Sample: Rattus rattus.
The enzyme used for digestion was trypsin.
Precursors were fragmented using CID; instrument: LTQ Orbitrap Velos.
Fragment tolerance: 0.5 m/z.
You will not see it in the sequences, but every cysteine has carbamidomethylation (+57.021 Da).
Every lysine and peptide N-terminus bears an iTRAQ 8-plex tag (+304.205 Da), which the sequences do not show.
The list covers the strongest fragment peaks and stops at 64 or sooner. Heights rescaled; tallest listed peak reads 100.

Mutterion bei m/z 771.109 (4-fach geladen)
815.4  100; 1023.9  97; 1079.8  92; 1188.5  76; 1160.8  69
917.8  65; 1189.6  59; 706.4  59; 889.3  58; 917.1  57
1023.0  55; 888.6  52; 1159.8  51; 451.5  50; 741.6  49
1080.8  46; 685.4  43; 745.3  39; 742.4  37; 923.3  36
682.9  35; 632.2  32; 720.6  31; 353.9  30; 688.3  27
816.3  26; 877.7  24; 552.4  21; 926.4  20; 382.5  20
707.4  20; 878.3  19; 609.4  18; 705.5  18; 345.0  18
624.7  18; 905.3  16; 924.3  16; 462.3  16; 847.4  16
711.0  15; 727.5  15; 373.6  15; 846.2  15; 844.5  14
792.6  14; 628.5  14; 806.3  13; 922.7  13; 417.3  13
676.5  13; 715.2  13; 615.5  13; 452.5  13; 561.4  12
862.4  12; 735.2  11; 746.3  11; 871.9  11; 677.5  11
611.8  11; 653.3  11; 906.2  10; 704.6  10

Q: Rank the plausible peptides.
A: DM[+15.9949]HGDSEYNIM[+15.9949]FGPDICGPGTK (99%)

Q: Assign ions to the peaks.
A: 353.9 = y4++ | 451.5 = y1+ | 452.5 = y1+ iso1 | 462.3 = y6++ | 552.4 = y2+ | 609.4 = y3+ | 628.5 = b8++ | 653.3 = y10++ | 685.4 = b9++ | 688.3 = y4-H2O+ | 706.4 = y4+ | 707.4 = y4+ iso1 | 806.3 = b11-H2O++ | 815.4 = b11++ | 889.3 = b12++ | 917.8 = b13++ | 923.3 = y6+ | 924.3 = y6+ iso1 | 1023.9 = b15++ | 1079.8 = b16++ | 1159.8 = b17++ | 1160.8 = y18++ | 1188.5 = b18++

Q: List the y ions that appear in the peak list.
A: y1, y2, y3, y4, y6, y10 and y18.